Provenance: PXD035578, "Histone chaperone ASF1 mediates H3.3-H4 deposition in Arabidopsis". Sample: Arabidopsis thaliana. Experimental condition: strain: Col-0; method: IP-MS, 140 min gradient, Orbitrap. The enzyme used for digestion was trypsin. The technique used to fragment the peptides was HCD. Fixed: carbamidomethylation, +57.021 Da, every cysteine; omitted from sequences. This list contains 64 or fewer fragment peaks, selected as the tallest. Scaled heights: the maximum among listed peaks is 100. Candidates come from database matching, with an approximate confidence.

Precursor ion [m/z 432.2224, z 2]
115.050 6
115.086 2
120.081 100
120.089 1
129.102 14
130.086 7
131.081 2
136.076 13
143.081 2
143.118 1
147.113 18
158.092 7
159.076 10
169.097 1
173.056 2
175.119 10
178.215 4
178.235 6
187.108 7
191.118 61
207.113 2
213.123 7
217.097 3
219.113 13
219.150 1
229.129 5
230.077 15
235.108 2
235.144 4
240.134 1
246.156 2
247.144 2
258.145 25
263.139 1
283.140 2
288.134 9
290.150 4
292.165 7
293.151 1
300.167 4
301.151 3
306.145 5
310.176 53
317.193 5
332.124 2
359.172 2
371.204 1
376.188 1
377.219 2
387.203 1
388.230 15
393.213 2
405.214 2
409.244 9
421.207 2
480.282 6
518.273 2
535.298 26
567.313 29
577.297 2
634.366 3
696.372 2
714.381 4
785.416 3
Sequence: GGDVFAAAR
Estimated probability: 0.99
Modifications: none
Precursor mass error: +0.6 ppm
Bonds covered: 7 of 8
Identified fragments: 115.050 b2; 120.081 Imm-F; 158.092 y1-NH3; 175.119 y1; 229.129 y2-NH3; 230.077 b3; 246.156 y2; 290.150 internal-FAA; 300.167 y3-NH3; 317.193 y3; 371.204 y4-NH3; 388.230 y4; 518.273 y5-NH3; 535.298 y5; 634.366 y6